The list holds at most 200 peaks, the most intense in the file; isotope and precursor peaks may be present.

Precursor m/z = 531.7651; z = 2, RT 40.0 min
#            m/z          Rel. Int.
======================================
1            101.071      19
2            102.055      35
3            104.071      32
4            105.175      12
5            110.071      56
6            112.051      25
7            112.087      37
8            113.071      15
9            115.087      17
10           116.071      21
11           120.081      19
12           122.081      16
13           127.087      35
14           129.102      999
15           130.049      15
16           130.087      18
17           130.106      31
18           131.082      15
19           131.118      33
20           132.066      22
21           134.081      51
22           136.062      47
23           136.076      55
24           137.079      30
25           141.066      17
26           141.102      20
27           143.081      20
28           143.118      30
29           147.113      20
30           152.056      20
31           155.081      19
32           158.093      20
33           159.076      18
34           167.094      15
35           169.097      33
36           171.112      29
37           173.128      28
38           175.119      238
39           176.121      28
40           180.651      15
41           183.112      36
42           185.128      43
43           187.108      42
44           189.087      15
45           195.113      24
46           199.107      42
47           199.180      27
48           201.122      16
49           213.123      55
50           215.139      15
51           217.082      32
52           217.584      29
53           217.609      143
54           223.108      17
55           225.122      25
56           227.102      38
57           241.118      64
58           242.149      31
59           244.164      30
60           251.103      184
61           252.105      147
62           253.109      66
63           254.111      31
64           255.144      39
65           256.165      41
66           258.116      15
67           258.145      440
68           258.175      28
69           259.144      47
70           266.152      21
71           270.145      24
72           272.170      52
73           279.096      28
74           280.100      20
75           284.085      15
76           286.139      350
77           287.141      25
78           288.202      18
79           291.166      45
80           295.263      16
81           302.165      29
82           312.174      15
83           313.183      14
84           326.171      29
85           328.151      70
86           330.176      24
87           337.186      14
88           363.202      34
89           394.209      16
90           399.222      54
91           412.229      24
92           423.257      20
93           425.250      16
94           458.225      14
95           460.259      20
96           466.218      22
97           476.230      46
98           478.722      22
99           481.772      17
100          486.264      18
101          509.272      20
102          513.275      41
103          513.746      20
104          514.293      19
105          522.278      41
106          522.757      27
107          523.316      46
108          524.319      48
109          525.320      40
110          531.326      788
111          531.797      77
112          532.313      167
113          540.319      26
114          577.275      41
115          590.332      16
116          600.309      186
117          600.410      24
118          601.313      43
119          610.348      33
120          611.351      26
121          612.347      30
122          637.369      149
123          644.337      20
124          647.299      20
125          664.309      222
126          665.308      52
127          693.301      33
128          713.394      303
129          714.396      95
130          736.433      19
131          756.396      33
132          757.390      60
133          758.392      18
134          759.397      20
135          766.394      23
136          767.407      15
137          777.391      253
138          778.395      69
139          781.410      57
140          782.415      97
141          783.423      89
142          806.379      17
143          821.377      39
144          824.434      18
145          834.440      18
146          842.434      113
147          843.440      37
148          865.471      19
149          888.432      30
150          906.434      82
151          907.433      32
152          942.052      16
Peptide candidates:
#1 [Carbamidomethyl]-VELSTGM[Oxidation]PR (fairly confident)
PTMs: carbamidomethylation on the N-terminus and oxidation on M7
Chemical formula: C43H75N13O16S
Precursor error: -1.8 ppm
Intensity explained: 47%
Bonds covered: 7 of 8
Measured neutral mass: 1061.516 Da
Residues whose order the peaks leave open: G6-M7
Labelled peaks: 175.119 y_1 | 272.170 y_2 | 476.230 y_4 | 577.275 y_5 | 664.309 y_6 | 777.391 y_7 | 906.434 y_8 | 286.139 b_2 | 399.222 b_3 | 158.093 y_1-17 | 255.144 y_2-17 | 412.229 y_4-64 | 513.275 y_5-64 | 600.309 y_6-64 | 713.394 y_7-64 | 842.434 y_8-64 | 888.432 y_8-18 | 129.102 a_1 | 258.145 a_2 | 522.757 parent-18^2 | 131.082 int(TG-28) | 141.066 int(TG-18) | 159.076 int(TG) | 173.128 int(LS-28) | 183.112 int(LS-18) | 189.087 int(ST) | 201.122 int(LS) | 102.055 imm. E | 112.087 imm. R-17 | 130.106 a_1 isotope | 176.121 y_1 isotope | 287.141 b_2 isotope | 601.313 y_6-64 isotope | 665.308 y_6 isotope | 714.396 y_7-64 isotope | 778.395 y_7 isotope | 843.440 y_8-64 isotope | 907.433 y_8 isotope

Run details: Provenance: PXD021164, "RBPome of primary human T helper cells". The sample was obtained from Homo sapiens. Sample details: material: CD4+ T helper cells (TH0 culture); treatment: UV crosslinking; extract: oligo-dT RNA interactome capture eluate, RNase treated. Proteins were cut into peptides with trypsin. The spectra come from Q Exactive HF, and fragmentation was by HCD.